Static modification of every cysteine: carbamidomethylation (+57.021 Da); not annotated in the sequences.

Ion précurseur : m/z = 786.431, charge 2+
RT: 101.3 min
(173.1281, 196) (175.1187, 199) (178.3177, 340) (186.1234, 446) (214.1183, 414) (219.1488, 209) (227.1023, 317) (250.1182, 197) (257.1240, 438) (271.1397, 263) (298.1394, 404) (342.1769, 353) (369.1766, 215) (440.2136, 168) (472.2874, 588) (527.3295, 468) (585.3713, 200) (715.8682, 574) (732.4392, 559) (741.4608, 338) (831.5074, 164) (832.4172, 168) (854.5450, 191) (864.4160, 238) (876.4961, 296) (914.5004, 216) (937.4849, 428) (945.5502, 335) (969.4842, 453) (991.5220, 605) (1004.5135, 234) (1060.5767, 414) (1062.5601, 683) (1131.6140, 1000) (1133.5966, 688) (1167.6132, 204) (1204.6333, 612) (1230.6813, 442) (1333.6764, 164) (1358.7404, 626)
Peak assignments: 1131.61 is y10, 1358.74 is y13, 472.29 is y4, 732.44 is y6, 969.48 is b10-H2O, 186.12 is a2, 1230.68 is y11, 1060.58 is y9, 214.12 is b2, 342.18 is b4, 945.55 is y8, 271.14 is b3, 585.37 is y5, 175.12 is y1, 831.51 is y7
Rank 1: NVGAVADNVFLPVTR
Match probability: 99%
Molecular formula: C70H114N20O21 | Monoisotopic mass: 1570.8467 Da | Intensity explained: 43% | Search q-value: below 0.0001 | Neutral mass: 1570.847 Da | Stretches of unproven order: N1-V2, P12-T14

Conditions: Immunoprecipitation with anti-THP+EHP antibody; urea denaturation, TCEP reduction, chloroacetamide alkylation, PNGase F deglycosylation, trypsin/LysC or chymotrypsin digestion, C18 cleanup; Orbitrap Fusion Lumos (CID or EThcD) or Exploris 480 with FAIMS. Experimental condition: organism: Homo sapiens; method: Orbitrap Fusion Lumos, trypsin digest, EThcD. Proteins were digested with trypsin. Precursor fragmentation: HCD.